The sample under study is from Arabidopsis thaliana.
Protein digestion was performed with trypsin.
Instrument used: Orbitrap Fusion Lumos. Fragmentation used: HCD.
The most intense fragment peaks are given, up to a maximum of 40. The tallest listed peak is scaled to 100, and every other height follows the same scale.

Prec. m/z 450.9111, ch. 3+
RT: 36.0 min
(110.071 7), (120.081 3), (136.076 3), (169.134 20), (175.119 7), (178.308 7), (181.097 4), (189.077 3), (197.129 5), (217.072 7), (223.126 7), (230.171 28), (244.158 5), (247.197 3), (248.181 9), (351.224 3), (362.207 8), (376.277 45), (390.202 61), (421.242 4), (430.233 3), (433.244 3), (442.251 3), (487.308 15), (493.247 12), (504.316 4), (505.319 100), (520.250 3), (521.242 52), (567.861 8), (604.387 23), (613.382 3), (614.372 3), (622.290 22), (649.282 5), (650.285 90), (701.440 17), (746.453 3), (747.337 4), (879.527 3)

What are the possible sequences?
(tmt)-C(cam)MEPVEK(tmt) (prob. 0.99)

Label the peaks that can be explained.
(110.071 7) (unassigned), (120.081 3) (unassigned), (136.076 3) (unassigned), (169.134 20) (internal PV-CO), (175.119 7) (unassigned), (178.308 7) (unassigned), (181.097 4) (unassigned), (189.077 3) (unassigned), (197.129 5) (internal PV), (217.072 7) (unassigned), (223.126 7) (unassigned), (230.171 28) (tag ion), (244.158 5) (y2-H2O++), (247.197 3) (unassigned), (248.181 9) (unassigned), (351.224 3) (y4++), (362.207 8) (a1), (376.277 45) (y1), (390.202 61) (b1), (421.242 4) (unassigned), (430.233 3) (unassigned), (433.244 3) (unassigned), (442.251 3) (unassigned), (487.308 15) (y2-H2O), (493.247 12) (a2), (504.316 4) (unassigned), (505.319 100) (y2), (520.250 3) (unassigned), (521.242 52) (b2), (567.861 8) (unassigned), (604.387 23) (y3), (613.382 3) (unassigned), (614.372 3) (unassigned), (622.290 22) (a3), (649.282 5) (unassigned), (650.285 90) (b3), (701.440 17) (y4), (746.453 3) (unassigned), (747.337 4) (b4), (879.527 3) (unassigned)

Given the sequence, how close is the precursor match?
Computed m/z 450.9102, giving +1.9 ppm error.

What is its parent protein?
Heat shock 70 kDa protein 3 (HSP70-3, O65719), residues 319 to 325 (shared; other genes: 5).